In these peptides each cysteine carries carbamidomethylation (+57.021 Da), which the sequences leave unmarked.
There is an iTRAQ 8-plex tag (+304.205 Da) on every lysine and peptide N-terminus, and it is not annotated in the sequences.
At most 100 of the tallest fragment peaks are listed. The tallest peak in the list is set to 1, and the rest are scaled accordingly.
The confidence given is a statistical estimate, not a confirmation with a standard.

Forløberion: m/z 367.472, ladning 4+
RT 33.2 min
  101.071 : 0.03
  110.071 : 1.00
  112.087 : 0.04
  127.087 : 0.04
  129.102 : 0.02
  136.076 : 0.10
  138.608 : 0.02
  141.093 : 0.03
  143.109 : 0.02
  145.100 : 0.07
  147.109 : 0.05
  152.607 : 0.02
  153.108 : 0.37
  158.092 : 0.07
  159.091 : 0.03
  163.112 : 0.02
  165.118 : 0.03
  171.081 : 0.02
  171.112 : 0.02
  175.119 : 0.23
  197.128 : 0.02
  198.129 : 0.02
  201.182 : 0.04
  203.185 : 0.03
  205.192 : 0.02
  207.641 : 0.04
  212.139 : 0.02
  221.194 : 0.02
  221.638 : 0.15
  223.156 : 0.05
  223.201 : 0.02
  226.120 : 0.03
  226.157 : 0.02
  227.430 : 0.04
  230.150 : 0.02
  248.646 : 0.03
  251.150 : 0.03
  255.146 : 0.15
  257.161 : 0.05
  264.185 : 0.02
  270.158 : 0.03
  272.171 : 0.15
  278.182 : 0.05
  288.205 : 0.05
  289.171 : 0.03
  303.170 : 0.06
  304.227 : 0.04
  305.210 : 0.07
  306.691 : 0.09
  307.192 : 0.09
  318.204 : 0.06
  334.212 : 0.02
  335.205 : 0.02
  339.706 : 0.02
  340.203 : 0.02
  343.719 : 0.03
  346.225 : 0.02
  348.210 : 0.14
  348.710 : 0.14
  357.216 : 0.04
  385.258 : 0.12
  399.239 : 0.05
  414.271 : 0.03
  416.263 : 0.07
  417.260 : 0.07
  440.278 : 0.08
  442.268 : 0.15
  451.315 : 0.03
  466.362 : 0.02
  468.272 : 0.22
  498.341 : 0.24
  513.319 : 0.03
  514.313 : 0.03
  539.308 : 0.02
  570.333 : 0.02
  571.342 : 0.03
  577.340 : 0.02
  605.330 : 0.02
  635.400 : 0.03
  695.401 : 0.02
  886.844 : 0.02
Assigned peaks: 175.119: y(1) +R; 288.205: y(2) +I; 416.263: y(3) +Q; 513.319: y(4) +P; 257.161: y(4)(2+); 570.333: y(5) +G; 442.268: b(1) +H; 221.638: b(1)(2+); 278.182: b(2)(2+) +L; 306.691: b(3)(2+) +G; 357.216: b(4)(2+) +T; 158.092: y(1)-NH3; 399.239: y(3)-NH3; 248.646: y(4)-NH3(2+); 695.401: b(4)-H2O; 348.210: b(4)-H2O(2+); 440.278: b(6)-H2O(2+); 414.271: a(1); 171.112: int(LG); 226.120: int(PQ); 101.071: imm Q; 110.071: imm H; 112.087: imm R-NH3; 305.210: tag ion
Proposed sequence: HLGTLAGPQIR
Probability correct: 99%
Monoisotopic mass: 1465.8672 Da
Bond coverage: 9 of 10
Observed mass: 1465.859 Da
Order taken from the database: L5-A6

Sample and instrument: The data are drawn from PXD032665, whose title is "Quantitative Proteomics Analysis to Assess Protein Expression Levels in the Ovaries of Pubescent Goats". Sample organism: Capra hircus. Sample conditions: strain: Anhui white goat; material: ovary; itraq mix: prepubertal and pubertal ovaries. Digestion was done with trypsin. Data were collected on Q Exactive HF.